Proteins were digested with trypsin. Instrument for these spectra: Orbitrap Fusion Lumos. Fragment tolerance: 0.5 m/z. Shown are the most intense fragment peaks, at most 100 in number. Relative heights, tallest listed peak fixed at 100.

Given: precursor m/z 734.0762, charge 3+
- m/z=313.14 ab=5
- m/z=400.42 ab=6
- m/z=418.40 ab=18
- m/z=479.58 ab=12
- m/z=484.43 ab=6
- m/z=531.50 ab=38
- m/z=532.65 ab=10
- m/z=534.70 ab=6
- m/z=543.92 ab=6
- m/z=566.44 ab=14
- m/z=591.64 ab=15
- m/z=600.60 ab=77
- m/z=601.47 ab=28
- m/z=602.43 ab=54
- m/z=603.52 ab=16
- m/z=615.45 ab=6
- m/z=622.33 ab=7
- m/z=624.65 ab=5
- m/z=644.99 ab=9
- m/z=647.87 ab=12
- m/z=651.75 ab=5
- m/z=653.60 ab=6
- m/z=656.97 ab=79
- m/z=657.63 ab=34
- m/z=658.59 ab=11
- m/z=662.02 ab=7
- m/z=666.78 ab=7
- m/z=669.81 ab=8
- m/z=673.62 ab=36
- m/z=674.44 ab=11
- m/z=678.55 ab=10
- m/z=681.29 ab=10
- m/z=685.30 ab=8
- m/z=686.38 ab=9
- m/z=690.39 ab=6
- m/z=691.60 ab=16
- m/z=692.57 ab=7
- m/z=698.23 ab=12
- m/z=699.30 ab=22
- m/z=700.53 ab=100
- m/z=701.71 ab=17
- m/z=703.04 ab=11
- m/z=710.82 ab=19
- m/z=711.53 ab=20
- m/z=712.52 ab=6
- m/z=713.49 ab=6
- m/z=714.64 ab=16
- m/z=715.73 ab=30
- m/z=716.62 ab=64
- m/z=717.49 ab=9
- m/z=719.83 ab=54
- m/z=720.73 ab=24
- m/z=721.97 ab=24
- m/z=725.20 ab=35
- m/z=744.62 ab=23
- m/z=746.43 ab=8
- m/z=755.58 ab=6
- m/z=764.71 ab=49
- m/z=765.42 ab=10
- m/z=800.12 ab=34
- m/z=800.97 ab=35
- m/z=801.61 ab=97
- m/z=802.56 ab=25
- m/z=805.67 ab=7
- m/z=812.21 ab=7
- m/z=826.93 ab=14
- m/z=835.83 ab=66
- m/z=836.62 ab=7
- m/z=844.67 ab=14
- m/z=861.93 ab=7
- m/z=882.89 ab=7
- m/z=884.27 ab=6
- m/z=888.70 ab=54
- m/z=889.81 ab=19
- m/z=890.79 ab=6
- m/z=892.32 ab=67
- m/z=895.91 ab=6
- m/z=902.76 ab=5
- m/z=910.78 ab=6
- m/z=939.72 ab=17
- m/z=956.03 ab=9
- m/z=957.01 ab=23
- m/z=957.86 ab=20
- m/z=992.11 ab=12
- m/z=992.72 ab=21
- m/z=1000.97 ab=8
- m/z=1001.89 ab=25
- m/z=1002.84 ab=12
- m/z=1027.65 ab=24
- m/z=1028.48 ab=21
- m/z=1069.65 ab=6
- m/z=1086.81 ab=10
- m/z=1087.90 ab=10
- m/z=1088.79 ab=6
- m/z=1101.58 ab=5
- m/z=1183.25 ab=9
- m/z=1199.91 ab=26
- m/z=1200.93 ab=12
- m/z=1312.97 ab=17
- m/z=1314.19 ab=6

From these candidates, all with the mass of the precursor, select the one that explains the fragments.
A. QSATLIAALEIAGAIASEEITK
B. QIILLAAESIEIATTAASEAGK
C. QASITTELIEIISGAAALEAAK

Answer: C, QASITTELIEIISGAAALEAAK.

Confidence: very high, 99%
Peak identities: y4 = 418.40 | b5-NH3 = 484.43 | y5 = 531.50 | y5 iso1 = 532.65 | b11-H2O^2+ = 591.64 | b11^2+ = 600.60 | y6 or b6 = 602.43 | b12^2+ = 656.97 | y7 = 673.62 | y7 iso1 = 674.44 | b13-H2O^2+ = 691.60 | b13^2+ = 700.53 | b7-H2O = 713.49 | y8 = 744.62 | b15-H2O^2+ = 755.58 | b15^2+ = 764.71 | y16^2+ or b16^2+ = 800.12 | y9 = 801.61 | y9 iso1 = 802.56 | b17^2+ = 835.83 | b8 = 844.67 | y10 = 888.70 | y10 iso1 = 889.81 | b18^2+ = 892.32 | b9-H2O = 939.72 | b19^2+ = 957.01 | b21^2+ or y21-H2O^2+ = 1027.65 | b10-NH3 = 1069.65 | b10 = 1086.81 | b11 = 1199.91 | b11 iso1 = 1200.93 | b12 = 1312.97